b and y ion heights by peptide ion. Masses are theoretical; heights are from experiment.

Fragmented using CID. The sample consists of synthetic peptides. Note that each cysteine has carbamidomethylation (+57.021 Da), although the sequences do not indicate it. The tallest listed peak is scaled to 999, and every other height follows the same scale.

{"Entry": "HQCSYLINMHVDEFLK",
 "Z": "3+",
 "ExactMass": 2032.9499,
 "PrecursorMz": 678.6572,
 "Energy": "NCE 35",
 "masses": [204.136, 213.581, 257.097, 260.197, 266.125, 268.658, 326.171, 338.629, 395.171, 407.265, 426.155, 444.235, 451.713, 509.755, 513.187, 536.308, 566.776, 574.255, 623.318, 642.784, 651.335, 692.318, 749.832, 750.403, 761.392, 789.335, 804.908, 814.353, 884.923, 887.462, 887.887, 902.419, 944.429, 948.953, 1016.462, 1018.503, 1132.546, 1147.502, 1245.630, 1284.561, 1358.714, 1383.630, 1521.777, 1608.809],
 "heights": [8, 14, 11, 66, 151, 23, 12, 150, 55, 165, 39, 410, 81, 126, 66, 314, 465, 93, 172, 385, 610, 170, 284, 945, 129, 581, 58, 481, 799, 999, 999, 185, 486, 426, 250, 272, 349, 168, 74, 4, 12, 4, 12, 5],
 "label": ["y3(2+)", "b3(2+)", "b4(2+)", "y2", "b2", "y4(2+)", "y5(2+)", "b5(2+)", "b6(2+)", "y3", "b3", "y7(2+)", "b7(2+)", "y8(2+)", "b4", "y4", "y9(2+)", "b9(2+)", "y10(2+)", "b10(2+)", "y5", "b11(2+)", "b12(2+)", "y6", "y12(2+)", "b6", "y13(2+)", "b13(2+)", "y14(2+)", "y7", "b14(2+)", "b7", "b15(2+)", "y15(2+)", "b8", "y8", "y9", "b9", "y10", "b10", "y11", "b11", "y12", "y13"]}

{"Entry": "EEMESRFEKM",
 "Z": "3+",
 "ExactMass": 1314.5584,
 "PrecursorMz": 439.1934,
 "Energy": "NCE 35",
 "masses": [150.058, 204.102, 259.092, 277.636, 278.153, 355.686, 390.133, 399.202, 407.196, 455.192, 463.724, 519.176, 529.244, 554.264, 606.208, 710.365, 762.309, 797.397],
 "heights": [25, 1, 15, 29, 25, 107, 39, 999, 184, 48, 693, 10, 559, 87, 4, 40, 2, 1],
 "label": ["y1", "y3(2+)", "b2", "y4(2+)", "y2", "y5(2+)", "b3", "y6(2+)", "y3", "b7(2+)", "y7(2+)", "b4", "y8(2+)", "y4", "b5", "y5", "b6", "y6"]}

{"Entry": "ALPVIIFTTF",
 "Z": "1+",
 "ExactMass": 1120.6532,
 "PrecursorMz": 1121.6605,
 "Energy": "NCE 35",
 "masses": [381.250, 494.334, 515.250, 607.418, 628.334, 741.418, 754.486, 840.487, 855.534, 937.539, 956.582, 1050.623],
 "heights": [57, 250, 26, 378, 47, 50, 688, 150, 646, 424, 999, 3],
 "label": ["b4", "b5", "y4", "b6", "y5", "y6", "b7", "y7", "b8", "y8", "b9", "y9"]}

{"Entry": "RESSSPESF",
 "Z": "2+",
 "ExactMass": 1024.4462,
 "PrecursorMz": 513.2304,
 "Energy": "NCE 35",
 "masses": [166.086, 230.611, 253.118, 274.127, 286.151, 322.654, 373.183, 382.161, 387.175, 430.691, 460.215, 479.214, 547.247, 566.246, 644.300, 653.278, 740.310, 773.342, 860.374, 869.352],
 "heights": [318, 1, 616, 2, 21, 6, 41, 33, 44, 701, 179, 778, 849, 178, 17, 23, 26, 999, 819, 2],
 "label": ["y1", "b4(2+)", "y2", "b5(2+)", "b2", "b6(2+)", "b3", "y3", "b7(2+)", "b8(2+)", "b4", "y4", "b5", "y5", "b6", "y6", "y7", "b7", "b8", "y8"]}

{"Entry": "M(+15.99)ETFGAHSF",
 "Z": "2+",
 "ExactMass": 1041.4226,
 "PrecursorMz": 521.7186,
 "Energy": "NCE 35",
 "masses": [166.086, 231.111, 253.118, 277.085, 333.156, 378.133, 383.680, 390.177, 395.663, 439.179, 448.201, 461.214, 525.201, 582.223, 653.260, 665.304, 766.352, 790.319, 877.351, 895.394],
 "heights": [122, 46, 161, 818, 22, 305, 33, 441, 89, 540, 164, 130, 5, 26, 112, 706, 999, 162, 76, 74],
 "label": ["y1", "y4(2+)", "y2", "b2", "y6(2+)", "b3", "y7(2+)", "y3", "b7(2+)", "b8(2+)", "y8(2+)", "y4", "b4", "b5", "b6", "y6", "y7", "b7", "b8", "y8"]}

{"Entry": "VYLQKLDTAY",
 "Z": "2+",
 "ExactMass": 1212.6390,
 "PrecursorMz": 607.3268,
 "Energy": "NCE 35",
 "masses": [182.081, 253.118, 263.139, 316.692, 354.166, 373.234, 376.223, 430.747, 469.193, 476.261, 481.271, 504.282, 516.790, 557.793, 582.277, 632.377, 710.372, 745.461, 838.430, 860.488, 951.515, 961.535, 1032.572, 1114.578],
 "heights": [136, 108, 487, 1, 59, 4, 187, 17, 53, 360, 37, 179, 550, 103, 71, 81, 332, 150, 450, 188, 999, 182, 616, 42],
 "label": ["y1", "y2", "b2", "b5(2+)", "y3", "b6(2+)", "b3", "b7(2+)", "y4", "y8(2+)", "b8(2+)", "b4", "b9(2+)", "y9(2+)", "y5", "b5", "y6", "b6", "y7", "b7", "y8", "b8", "b9", "y9"]}

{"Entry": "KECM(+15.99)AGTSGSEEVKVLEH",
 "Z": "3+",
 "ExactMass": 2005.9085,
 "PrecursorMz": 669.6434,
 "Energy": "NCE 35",
 "masses": [249.140, 258.145, 283.109, 285.119, 313.187, 347.138, 362.721, 397.662, 398.203, 418.175, 427.243, 441.178, 491.764, 497.272, 513.205, 535.280, 563.791, 565.211, 577.726, 607.307, 625.367, 636.248, 642.248, 657.830, 686.341, 691.782, 693.269, 721.860, 724.435, 755.829, 794.317, 795.377, 805.363, 853.478, 861.906, 875.393, 881.349, 926.427, 938.371, 939.914, 982.520, 1025.403, 1069.552, 1126.574, 1154.445, 1213.606, 1283.488, 1314.654, 1371.675, 1382.556, 1442.712, 1510.651, 1589.748],
 "heights": [73, 29, 5, 89, 41, 12, 91, 18, 136, 83, 52, 18, 58, 269, 28, 89, 85, 67, 60, 195, 457, 187, 670, 384, 130, 25, 56, 121, 249, 78, 123, 135, 231, 260, 268, 228, 79, 999, 87, 281, 104, 64, 46, 53, 87, 22, 95, 9, 11, 176, 7, 1, 1],
 "label": ["y4(2+)", "b2", "b4(2+)", "y2", "y5(2+)", "b6(2+)", "y6(2+)", "b7(2+)", "y3", "b3", "y7(2+)", "b8(2+)", "y8(2+)", "y4", "b10(2+)", "y9(2+)", "y10(2+)", "b4", "b11(2+)", "y11(2+)", "y5", "b5", "b12(2+)", "y12(2+)", "y13(2+)", "b13(2+)", "b6", "y14(2+)", "y6", "b14(2+)", "b7", "y15(2+)", "b15(2+)", "y7", "b16(2+)", "y16(2+)", "b8", "b17(2+)", "b9", "y17(2+)", "y8", "b10", "y9", "y10", "b11", "y11", "b12", "y12", "y13", "b13", "y14", "b14", "y15"]}

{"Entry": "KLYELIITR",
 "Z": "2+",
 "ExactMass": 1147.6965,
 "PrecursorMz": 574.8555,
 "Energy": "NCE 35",
 "masses": [175.119, 242.186, 251.671, 276.167, 308.213, 372.734, 380.734, 389.251, 405.250, 437.276, 454.266, 502.335, 510.808, 534.292, 615.419, 647.376, 744.461, 760.460, 873.544, 907.525, 974.592, 1020.609],
 "heights": [21, 69, 1, 47, 1, 1, 2, 153, 35, 1, 7, 231, 6, 48, 300, 65, 274, 72, 34, 999, 29, 603],
 "label": ["y1", "b2", "y4(2+)", "y2", "y5(2+)", "y6(2+)", "b6(2+)", "y3", "b3", "b7(2+)", "y7(2+)", "y4", "y8(2+)", "b4", "y5", "b5", "y6", "b6", "b7", "y7", "b8", "y8"]}

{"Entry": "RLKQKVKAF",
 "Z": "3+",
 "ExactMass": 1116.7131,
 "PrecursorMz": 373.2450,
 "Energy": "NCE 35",
 "masses": [166.086, 183.113, 199.647, 232.647, 237.123, 263.677, 270.192, 296.694, 327.724, 360.724, 365.218, 377.258, 398.287, 424.771, 441.306, 464.287, 476.824, 481.313, 526.346, 592.382, 654.441, 720.440, 753.509, 848.535, 961.619],
 "heights": [360, 23, 8, 17, 113, 58, 113, 69, 410, 30, 85, 38, 563, 24, 515, 266, 999, 14, 124, 225, 24, 8, 70, 1, 1],
 "label": ["y1", "y3(2+)", "b3(2+)", "y4(2+)", "y2", "b4(2+)", "b2", "y5(2+)", "b5(2+)", "y6(2+)", "y3", "b6(2+)", "b3", "y7(2+)", "b7(2+)", "y4", "b8(2+)", "y8(2+)", "b4", "y5", "b5", "y6", "b6", "y7", "y8"]}

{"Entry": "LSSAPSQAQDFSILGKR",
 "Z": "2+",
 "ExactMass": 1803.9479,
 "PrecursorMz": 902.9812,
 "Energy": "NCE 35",
 "masses": [288.155, 303.214, 359.193, 360.235, 456.245, 468.269, 473.319, 532.298, 543.277, 567.817, 586.404, 631.846, 671.336, 673.436, 675.362, 723.889, 742.373, 759.407, 802.923, 820.504, 846.439, 870.432, 935.531, 985.458, 1063.589, 1132.527, 1134.627, 1219.559, 1262.685, 1332.643, 1349.717, 1445.727, 1446.770, 1502.749, 1517.807, 1604.839, 1630.844, 1691.871],
 "heights": [3, 6, 8, 59, 8, 2, 71, 2, 6, 12, 42, 20, 28, 104, 25, 999, 16, 200, 239, 356, 73, 116, 156, 101, 164, 12, 244, 8, 54, 15, 59, 13, 329, 3, 9, 7, 23, 1],
 "label": ["b3", "y2", "b4", "y3", "b5", "y8(2+)", "y4", "y9(2+)", "b6", "y10(2+)", "y5", "y11(2+)", "b7", "y6", "y12(2+)", "y13(2+)", "b8", "y14(2+)", "y15(2+)", "y7", "y16(2+)", "b9", "y8", "b10", "y9", "b11", "y10", "b12", "y11", "b13", "y12", "b14", "y13", "b15", "y14", "y15", "b16", "y16"]}

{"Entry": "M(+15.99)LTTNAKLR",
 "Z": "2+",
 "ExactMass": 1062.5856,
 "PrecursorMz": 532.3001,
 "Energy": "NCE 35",
 "masses": [175.119, 244.171, 261.127, 288.203, 301.193, 351.716, 362.174, 388.702, 402.240, 416.298, 445.244, 458.782, 463.222, 487.335, 577.265, 601.378, 648.302, 702.426, 776.397, 803.473, 889.481, 916.557],
 "heights": [87, 5, 316, 142, 11, 14, 108, 7, 303, 109, 45, 53, 56, 192, 21, 191, 61, 512, 36, 999, 94, 61],
 "label": ["y1", "y4(2+)", "b2", "y2", "y5(2+)", "y6(2+)", "b3", "b7(2+)", "y7(2+)", "y3", "b8(2+)", "y8(2+)", "b4", "y4", "b5", "y5", "b6", "y6", "b7", "y7", "b8", "y8"]}

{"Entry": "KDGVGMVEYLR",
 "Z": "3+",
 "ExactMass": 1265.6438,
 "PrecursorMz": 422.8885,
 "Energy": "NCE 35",
 "masses": [151.079, 175.119, 226.137, 229.124, 244.129, 288.203, 290.658, 294.644, 301.151, 340.192, 344.178, 400.219, 405.713, 408.700, 434.223, 451.266, 457.241, 490.231, 512.268, 546.773, 569.782, 580.309, 588.281, 679.377, 687.349, 810.418, 816.392, 867.439, 966.508, 979.455],
 "heights": [1, 166, 67, 45, 14, 155, 152, 69, 8, 424, 555, 131, 51, 543, 23, 620, 103, 181, 12, 39, 36, 999, 692, 137, 207, 1, 31, 2, 1, 2],
 "label": ["b3(2+)", "y1", "y3(2+)", "b5(2+)", "b2", "y2", "y4(2+)", "b6(2+)", "b3", "y5(2+)", "b7(2+)", "b4", "y6(2+)", "b8(2+)", "y7(2+)", "y3", "b5", "b9(2+)", "y9(2+)", "b10(2+)", "y10(2+)", "y4", "b6", "y5", "b7", "y6", "b8", "y7", "y8", "b9"]}